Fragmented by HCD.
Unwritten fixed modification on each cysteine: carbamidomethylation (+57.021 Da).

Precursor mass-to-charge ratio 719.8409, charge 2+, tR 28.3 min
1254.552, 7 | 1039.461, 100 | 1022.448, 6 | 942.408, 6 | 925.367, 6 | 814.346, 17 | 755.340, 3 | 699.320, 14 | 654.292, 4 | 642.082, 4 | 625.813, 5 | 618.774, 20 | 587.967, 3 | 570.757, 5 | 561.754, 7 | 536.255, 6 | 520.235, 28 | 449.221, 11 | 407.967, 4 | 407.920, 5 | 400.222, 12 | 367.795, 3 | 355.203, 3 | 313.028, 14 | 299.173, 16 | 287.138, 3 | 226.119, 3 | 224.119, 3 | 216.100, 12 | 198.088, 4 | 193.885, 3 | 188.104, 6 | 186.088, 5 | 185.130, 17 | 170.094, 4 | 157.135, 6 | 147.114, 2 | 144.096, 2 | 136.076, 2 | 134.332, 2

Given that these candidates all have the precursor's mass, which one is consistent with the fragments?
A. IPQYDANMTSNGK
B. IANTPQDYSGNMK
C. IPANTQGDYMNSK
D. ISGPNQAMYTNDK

The peptide is IANTPQDYSGNMK (B).

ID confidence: very high, 99%
Marked peaks: 147.114 y1+; 449.221 y4+; 536.255 y5+; 699.320 y6+; 814.346 y7+; 942.408 y8+; 1039.461 y9+; 520.235 y9++; 570.757 y10++; 1254.552 y11+; 185.130 b2+; 299.173 b3+; 400.222 b4+; 561.754 y10-H2O++; 618.774 y11-H2O++; 654.292 y12-H2O++; 157.135 a2+; 186.088 internal AN; 188.104 internal NT-CO; 198.088 internal NT-H2O; 216.100 internal NT; 226.119 internal PQ; 287.138 internal ANT; 136.076 immonium Y